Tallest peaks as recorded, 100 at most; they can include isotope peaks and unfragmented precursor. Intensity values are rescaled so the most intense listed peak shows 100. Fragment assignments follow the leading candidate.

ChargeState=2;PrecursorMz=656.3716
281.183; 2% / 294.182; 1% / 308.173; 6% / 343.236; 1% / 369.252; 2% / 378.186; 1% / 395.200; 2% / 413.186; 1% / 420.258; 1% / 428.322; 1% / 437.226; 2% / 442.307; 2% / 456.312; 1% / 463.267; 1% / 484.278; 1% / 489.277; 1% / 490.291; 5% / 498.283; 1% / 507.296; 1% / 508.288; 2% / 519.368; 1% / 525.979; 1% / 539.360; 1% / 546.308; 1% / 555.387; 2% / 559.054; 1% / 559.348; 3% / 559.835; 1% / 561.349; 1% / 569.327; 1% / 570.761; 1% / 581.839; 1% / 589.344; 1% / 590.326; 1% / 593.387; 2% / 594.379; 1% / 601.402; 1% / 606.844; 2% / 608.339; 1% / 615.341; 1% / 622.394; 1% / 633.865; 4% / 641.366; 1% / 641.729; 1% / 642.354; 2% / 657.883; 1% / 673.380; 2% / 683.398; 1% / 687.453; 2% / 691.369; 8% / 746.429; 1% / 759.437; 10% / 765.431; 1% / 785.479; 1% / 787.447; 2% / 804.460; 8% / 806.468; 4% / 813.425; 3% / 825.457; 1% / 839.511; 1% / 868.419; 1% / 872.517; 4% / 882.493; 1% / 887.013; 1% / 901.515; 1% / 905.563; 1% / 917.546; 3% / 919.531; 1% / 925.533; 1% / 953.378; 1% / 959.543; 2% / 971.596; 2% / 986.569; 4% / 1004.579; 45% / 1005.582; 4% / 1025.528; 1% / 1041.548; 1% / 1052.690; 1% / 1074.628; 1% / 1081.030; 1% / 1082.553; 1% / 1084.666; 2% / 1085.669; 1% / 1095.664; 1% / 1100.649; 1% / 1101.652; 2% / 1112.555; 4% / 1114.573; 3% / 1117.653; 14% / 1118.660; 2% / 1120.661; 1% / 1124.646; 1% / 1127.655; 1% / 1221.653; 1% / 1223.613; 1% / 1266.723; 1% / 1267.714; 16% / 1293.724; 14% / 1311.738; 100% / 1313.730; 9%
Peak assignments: 489.28 y4, 590.33 y5 +T, 691.37 y6 +T, 804.46 y7 +L, 917.55 y8 +L, 1004.58 y9 +S, 1117.65 y10 +L, 308.17 b2 +H(+57.02)L, 395.20 b3 +S, 508.29 b4 +L, 569.33 b10++, 986.57 y9-H2O, 1100.65 y10-NH3, 1311.74 parent, 1005.58 y9 M+1, 1118.66 y10 M+1
Top candidate: H(+57.02)LSLLTTLSNR (55%); or (+57.02)-HLSLLTTLSNR (35%)
Too few site-determining ions to place the modification firmly.
Protein's organism: Homo sapiens | Neutral mass: 1310.729 Da

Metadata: The sample under study is from Homo sapiens. Proteolysis: trypsin. The mass spectrometer used for acquisition was maXis.